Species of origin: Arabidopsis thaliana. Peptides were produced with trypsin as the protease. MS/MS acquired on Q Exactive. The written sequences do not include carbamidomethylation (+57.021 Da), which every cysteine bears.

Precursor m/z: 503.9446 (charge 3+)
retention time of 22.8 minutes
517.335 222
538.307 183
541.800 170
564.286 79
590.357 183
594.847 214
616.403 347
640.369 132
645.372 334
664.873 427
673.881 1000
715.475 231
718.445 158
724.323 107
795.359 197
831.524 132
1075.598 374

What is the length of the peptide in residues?
The peptide has 13 residues.

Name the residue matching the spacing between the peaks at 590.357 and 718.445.
Measured gap 128.088 versus residue mass 128.095: a match to lysine (K).

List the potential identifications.
YGTIDELKDTVKK
Confidence: 0.99

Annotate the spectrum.
590.357 -> y5 | 718.445 -> y6 | 831.524 -> y7 | 1075.598 -> y9 | 538.307 -> y9^2 | 594.847 -> y10^2 | 645.372 -> y11^2 | 673.881 -> y12^2 | 664.873 -> y12-H2O^2

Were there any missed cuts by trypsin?
Total missed: 2 (after K8 and K12).

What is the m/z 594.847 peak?
m/z 594.847 corresponds to y10^2, i.e. the last 10 residues (IDELKDTVKK), charge 2+.

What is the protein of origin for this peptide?
Alpha-amylase 3, chloroplastic (AMY3, Q94A41), residues 557 to 569 (not unique: other genes encoding it, 1).